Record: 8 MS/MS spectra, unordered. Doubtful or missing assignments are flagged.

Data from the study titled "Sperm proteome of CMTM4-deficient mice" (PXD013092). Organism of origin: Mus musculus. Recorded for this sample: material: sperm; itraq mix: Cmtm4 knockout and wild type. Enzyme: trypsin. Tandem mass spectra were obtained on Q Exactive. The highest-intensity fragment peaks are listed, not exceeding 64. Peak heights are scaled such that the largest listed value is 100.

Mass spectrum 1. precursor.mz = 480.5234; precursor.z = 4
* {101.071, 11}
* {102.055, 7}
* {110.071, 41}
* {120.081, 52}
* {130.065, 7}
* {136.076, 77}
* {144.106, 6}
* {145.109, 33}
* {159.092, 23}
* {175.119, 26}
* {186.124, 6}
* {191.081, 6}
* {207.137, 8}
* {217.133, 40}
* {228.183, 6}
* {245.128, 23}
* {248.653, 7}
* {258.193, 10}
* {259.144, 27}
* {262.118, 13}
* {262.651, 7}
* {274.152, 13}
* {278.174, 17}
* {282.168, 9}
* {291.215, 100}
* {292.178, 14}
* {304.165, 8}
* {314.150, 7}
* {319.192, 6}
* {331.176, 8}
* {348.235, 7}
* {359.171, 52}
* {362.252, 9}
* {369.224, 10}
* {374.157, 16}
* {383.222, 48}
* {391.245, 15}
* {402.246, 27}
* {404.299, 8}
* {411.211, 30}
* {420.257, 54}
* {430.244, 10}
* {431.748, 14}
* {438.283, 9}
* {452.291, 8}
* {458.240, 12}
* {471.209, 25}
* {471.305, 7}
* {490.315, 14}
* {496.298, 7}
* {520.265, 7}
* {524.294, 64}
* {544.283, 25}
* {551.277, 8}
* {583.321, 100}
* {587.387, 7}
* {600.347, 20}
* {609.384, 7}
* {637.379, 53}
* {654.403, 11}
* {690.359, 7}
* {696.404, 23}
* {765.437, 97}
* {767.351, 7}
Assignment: [+144.1021]-HELLQPFNVLYEK[+144.1021] as its M+1 isotope
Match confidence: secure, 99%
Alternative assignments: n/a
Formula: C85[13C]6H140N20[15N]2O23
Assigned peaks: {"101.071": "Q immonium", "102.055": "E immonium", "110.071": "H immonium", "120.081": "F immonium", "136.076": "Y immonium", "145.109": "cleaved tag", "217.133": "internal-PF-CO", "245.128": "internal-PF", "262.118": "internal-FN", "262.651": "b3²⁺", "282.168": "b1", "291.215": "y1", "319.192": "b4²⁺", "359.171": "internal-PFN", "383.222": "b5²⁺", "402.246": "y2-H2O", "411.211": "b2", "420.257": "y2", "431.748": "b6²⁺", "458.240": "internal-PFNV", "496.298": "a3", "524.294": "b3", "583.321": "y3", "609.384": "a4", "637.379": "b4", "696.404": "y4", "765.437": "b5"}

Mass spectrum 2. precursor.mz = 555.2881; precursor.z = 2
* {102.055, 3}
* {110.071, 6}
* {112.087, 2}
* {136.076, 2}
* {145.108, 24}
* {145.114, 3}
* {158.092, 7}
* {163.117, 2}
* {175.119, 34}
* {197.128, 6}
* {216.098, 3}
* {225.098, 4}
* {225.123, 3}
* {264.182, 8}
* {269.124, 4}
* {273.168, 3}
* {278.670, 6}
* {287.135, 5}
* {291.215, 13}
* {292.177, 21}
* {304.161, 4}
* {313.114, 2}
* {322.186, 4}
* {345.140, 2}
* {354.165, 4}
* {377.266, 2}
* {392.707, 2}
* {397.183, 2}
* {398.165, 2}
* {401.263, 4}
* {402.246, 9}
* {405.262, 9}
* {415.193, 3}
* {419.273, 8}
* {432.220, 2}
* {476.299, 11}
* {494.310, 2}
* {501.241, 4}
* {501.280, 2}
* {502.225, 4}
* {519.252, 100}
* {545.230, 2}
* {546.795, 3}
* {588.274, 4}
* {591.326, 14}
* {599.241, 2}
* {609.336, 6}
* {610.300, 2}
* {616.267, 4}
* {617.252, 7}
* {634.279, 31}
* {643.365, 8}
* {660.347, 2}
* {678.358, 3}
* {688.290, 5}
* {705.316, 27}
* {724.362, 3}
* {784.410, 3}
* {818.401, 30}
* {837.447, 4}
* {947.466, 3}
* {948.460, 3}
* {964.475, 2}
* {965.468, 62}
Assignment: [+144.1021]-FLAN[+0.9840]SQER
Match confidence: secure, 99%
Alternative assignments: n/a
Formula: C45[13C]3H76N13[15N]O16
Assigned peaks: {"102.055": "E immonium", "112.087": "R-NH3 immonium", "145.108": "cleaved tag", "158.092": "y1-NH3", "175.119": "y1", "216.098": "internal-SQ", "264.182": "a1", "287.135": "y2-NH3", "292.177": "b1", "304.161": "y2", "345.140": "internal-SQE", "377.266": "a2", "405.262": "b2", "415.193": "y3-NH3", "432.220": "y3", "476.299": "b3", "501.241": "y4-H2O", "502.225": "y4-NH3", "519.252": "y4", "591.326": "b4", "616.267": "y5-H2O", "617.252": "y5-NH3", "634.279": "y5", "660.347": "b5-H2O", "678.358": "b5", "688.290": "y6-NH3", "705.316": "y6", "818.401": "y7"}

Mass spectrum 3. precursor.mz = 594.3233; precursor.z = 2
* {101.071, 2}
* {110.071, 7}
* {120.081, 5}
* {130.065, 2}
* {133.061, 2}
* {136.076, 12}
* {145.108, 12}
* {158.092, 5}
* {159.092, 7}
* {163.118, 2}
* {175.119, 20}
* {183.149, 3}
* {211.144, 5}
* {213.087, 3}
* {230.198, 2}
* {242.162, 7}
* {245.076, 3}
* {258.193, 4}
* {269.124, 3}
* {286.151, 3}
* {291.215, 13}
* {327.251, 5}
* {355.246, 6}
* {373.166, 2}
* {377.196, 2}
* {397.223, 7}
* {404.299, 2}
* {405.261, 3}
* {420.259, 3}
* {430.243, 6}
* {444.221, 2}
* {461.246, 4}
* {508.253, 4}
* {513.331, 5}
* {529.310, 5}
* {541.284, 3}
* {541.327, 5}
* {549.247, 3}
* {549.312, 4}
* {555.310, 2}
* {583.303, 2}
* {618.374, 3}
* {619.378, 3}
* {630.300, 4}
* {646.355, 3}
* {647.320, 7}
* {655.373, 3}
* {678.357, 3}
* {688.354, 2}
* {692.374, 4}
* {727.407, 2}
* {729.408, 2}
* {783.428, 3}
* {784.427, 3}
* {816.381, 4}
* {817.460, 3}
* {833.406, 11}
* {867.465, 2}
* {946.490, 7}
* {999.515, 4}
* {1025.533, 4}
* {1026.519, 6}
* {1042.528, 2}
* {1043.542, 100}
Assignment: [+144.1021]-PIWWGTQR
Match confidence: secure, 99%
Alternative assignments: n/a
Formula: C54[13C]3H82N15[15N]O12
Assigned peaks: {"101.071": "Q immonium", "145.108": "cleaved tag", "158.092": "y1-NH3", "159.092": "W immonium", "175.119": "y1", "242.162": "b1", "286.151": "y2-NH3", "327.251": "a2", "355.246": "b2", "444.221": "y4-NH3", "461.246": "y4", "513.331": "a3", "541.327": "b3", "630.300": "y5-NH3", "647.320": "y5", "727.407": "b4", "784.427": "b5", "816.381": "y6-NH3", "833.406": "y6", "867.465": "b6-H2O", "946.490": "y7"}

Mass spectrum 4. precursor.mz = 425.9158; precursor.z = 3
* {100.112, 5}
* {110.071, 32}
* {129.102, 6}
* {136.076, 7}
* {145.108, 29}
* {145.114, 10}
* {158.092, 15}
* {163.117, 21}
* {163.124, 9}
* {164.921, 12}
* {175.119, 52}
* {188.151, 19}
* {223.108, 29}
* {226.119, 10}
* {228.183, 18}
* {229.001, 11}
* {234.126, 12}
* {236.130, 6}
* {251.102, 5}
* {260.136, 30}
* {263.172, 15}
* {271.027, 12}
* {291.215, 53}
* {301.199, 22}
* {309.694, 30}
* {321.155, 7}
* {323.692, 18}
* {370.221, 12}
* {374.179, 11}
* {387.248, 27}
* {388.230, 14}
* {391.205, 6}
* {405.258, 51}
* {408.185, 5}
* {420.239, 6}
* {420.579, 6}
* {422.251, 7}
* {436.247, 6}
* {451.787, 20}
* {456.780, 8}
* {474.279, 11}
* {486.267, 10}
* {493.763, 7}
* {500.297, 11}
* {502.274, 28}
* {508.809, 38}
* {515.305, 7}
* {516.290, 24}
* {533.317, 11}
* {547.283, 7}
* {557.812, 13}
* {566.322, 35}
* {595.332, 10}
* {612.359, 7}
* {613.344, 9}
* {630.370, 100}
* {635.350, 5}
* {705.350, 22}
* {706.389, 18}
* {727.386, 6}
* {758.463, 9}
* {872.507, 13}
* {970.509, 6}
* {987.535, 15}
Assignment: [+144.1021]-N[+0.9840]NK[+144.1021]PQNK[+144.1021]
Match confidence: secure, 98%
Alternative assignments: n/a
Formula: C46[13C]9H94N15[15N]3O16
Assigned peaks: {"145.108": "cleaved tag", "260.136": "b1", "291.215": "y1", "323.692": "b3²⁺", "374.179": "b2", "387.248": "y2-H2O", "388.230": "y2-NH3", "405.258": "y2", "420.239": "precursor-NH3³⁺", "436.247": "b5²⁺", "451.787": "y5²⁺", "500.297": "y6-NH3²⁺", "508.809": "y6²⁺", "515.305": "y3-H2O", "516.290": "y3-NH3", "533.317": "y3", "612.359": "y4-H2O", "613.344": "y4-NH3", "630.370": "y4"}

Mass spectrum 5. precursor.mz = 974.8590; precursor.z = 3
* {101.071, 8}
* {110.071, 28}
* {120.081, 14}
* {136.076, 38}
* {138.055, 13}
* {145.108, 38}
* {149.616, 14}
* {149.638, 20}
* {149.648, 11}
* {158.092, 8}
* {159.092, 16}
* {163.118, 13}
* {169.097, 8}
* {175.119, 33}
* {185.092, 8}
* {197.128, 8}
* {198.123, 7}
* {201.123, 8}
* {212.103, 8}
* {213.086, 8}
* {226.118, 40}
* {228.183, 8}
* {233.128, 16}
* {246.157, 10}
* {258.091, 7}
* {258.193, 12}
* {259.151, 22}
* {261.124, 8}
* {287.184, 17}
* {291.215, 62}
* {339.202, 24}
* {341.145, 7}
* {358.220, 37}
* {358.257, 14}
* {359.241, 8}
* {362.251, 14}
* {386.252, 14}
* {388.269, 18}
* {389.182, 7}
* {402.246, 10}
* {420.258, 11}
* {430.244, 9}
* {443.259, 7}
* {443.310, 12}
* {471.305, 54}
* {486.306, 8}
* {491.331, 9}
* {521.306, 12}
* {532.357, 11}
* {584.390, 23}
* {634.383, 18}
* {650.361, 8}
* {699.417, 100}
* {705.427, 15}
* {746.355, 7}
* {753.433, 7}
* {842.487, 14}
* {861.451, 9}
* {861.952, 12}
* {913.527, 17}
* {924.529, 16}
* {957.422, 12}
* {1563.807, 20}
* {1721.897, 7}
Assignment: [+144.1021]-NVLLDPQLVP[+15.9949]GGGASEMAVAHALTEK[+144.1021] as its M+1 isotope
Match confidence: favoured, 65%
Alternative assignments: [+144.1021]-NVLLDPQLVPGGGASEM[+15.9949]AVAHALTEK[+144.1021] as its M+1 isotope, outside chance, 35%
These differ only in where the modification sits.
Assigned peaks for the first candidate: {"101.071": "Q immonium", "110.071": "H immonium", "145.108": "cleaved tag", "185.092": "internal-DP-CO", "198.123": "internal-PQ-CO", "213.086": "internal-DP", "226.118": "internal-PQ", "259.151": "b1", "291.215": "y1", "339.202": "internal-PQL", "341.145": "internal-DPQ", "358.220": "b2", "402.246": "y2-H2O", "420.258": "y2", "443.310": "a3", "471.305": "b3", "521.306": "y3", "584.390": "b4", "699.417": "b5", "705.427": "y5", "842.487": "y6", "913.527": "y7", "924.529": "b7"}

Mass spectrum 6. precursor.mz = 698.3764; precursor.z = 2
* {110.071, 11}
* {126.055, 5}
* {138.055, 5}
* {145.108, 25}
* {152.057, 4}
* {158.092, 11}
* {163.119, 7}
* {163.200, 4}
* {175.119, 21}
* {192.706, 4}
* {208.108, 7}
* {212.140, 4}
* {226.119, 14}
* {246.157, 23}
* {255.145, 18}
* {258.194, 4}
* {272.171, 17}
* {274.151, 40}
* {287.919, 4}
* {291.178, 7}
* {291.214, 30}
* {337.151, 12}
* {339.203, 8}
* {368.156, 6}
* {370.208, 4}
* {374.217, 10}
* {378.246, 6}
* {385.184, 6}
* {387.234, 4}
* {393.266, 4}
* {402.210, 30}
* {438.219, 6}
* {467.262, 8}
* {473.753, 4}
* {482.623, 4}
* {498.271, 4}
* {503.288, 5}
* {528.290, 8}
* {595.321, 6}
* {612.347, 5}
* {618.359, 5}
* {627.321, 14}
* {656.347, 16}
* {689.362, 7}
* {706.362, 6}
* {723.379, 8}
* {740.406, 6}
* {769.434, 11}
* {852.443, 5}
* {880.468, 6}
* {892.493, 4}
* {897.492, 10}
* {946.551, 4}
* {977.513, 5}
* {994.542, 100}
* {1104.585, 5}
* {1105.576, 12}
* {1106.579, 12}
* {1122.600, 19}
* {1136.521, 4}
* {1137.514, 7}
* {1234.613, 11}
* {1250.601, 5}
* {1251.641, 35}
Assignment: [+144.1021]-EQPQLQQQPR
Match confidence: secure, 99%
Alternative assignments: n/a
Formula: C56[13C]3H98N19[15N]O19
Assigned peaks: {"145.108": "cleaved tag", "158.092": "y1-NH3", "175.119": "y1", "226.119": "internal-QP", "246.157": "a1", "255.145": "y2-NH3", "272.171": "y2", "274.151": "b1", "339.203": "internal-PQL", "370.208": "internal-QLQ", "374.217": "a2", "385.184": "b2-NH3", "402.210": "b2", "467.262": "internal-QPQL", "528.290": "y4", "595.321": "internal-PQLQQ", "627.321": "b4", "656.347": "y5", "723.379": "b5-NH3", "740.406": "b5", "769.434": "y6", "880.468": "y7-NH3", "897.492": "y7", "977.513": "y8-NH3", "994.542": "y8", "1105.576": "y9-NH3", "1106.579": "b8-H2O", "1122.600": "y9"}

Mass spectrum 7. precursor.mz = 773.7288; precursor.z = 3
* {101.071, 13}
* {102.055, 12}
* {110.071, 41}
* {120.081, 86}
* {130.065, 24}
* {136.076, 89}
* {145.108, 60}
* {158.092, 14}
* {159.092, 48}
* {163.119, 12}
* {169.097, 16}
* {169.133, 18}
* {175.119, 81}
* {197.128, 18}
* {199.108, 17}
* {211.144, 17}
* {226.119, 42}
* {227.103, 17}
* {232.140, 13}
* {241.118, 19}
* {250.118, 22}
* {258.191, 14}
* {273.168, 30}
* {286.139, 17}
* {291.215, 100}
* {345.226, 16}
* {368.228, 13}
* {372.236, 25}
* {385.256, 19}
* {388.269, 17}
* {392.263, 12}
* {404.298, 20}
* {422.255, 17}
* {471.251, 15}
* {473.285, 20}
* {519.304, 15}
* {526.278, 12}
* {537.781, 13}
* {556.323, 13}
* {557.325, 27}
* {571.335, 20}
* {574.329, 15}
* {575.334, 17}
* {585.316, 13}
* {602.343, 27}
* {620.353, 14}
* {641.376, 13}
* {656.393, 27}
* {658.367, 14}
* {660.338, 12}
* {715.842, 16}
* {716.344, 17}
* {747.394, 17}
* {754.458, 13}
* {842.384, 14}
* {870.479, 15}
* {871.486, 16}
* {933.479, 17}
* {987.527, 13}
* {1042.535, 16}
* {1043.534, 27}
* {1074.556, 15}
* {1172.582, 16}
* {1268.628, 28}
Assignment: [+144.1021]-QVFTWSGVPEGDGLEWPIR as its M+2 isotope
Match confidence: secure, 99%
Alternative assignments: n/a
Formula: C105[13C]3H157N26[15N]O30
Assigned peaks: {"101.071": "Q immonium", "102.055": "E immonium", "120.081": "F immonium", "145.108": "cleaved tag", "158.092": "y1-NH3", "159.092": "W immonium", "175.119": "y1", "273.168": "b1", "286.139": "internal-DGL", "368.228": "y3-NH3", "372.236": "b2", "385.256": "y3", "519.304": "b3", "571.335": "y4", "602.343": "b4-H2O", "620.353": "b4", "870.479": "y7", "871.486": "y7 isotope", "1042.535": "y9", "1043.534": "y9 isotope", "1268.628": "y11"}

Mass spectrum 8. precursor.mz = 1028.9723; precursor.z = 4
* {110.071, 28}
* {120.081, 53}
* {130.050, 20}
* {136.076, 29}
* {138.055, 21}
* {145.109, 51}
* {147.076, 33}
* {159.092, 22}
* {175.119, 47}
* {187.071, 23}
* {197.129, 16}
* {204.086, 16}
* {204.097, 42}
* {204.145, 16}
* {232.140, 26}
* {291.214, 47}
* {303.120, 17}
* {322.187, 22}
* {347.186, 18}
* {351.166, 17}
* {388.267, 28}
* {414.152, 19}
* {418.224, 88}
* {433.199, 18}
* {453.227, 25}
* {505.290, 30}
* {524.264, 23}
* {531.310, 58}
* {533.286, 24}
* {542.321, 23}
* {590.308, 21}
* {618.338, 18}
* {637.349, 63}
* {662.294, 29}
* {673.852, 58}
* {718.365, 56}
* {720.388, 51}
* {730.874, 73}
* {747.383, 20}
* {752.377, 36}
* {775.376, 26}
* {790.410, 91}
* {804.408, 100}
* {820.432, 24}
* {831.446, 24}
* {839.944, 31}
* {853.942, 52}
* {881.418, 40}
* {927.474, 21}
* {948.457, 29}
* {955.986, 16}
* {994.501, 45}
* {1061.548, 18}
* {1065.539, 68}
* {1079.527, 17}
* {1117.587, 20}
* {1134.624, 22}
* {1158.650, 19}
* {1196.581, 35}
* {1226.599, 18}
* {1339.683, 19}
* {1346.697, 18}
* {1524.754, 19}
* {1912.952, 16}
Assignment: [+144.1021]-MAAISESNINLC[+57.0215]GSHC[+57.0215]GVSIGEDGPSQMALEDLAMFR as its M+1 isotope
Match confidence: uncertain, 60%
Alternative assignments: [+144.1021]-MAAISESNIN[+0.9840]LC[+57.0215]GSHC[+57.0215]GVSIGEDGPSQMALEDLAMFR, outside chance, 20%; [+144.1021]-MAAISESNINLC[+57.0215]GSHC[+57.0215]GVSIGEDGPSQ[+0.9840]MALEDLAMFR, outside chance, 5%
The 1 Da shift has two readings: isotope or deamidation.
Assigned peaks for the first candidate: {"110.071": "H immonium", "120.081": "F immonium", "145.109": "cleaved tag", "175.119": "y1", "322.187": "y2", "347.186": "b2", "418.224": "b3", "453.227": "y3", "524.264": "y4", "531.310": "b4", "618.338": "b5", "637.349": "y5", "747.383": "b6", "752.377": "y6", "881.418": "y7", "948.457": "b8", "994.501": "y8", "1061.548": "b9", "1065.539": "y9", "1196.581": "y10"}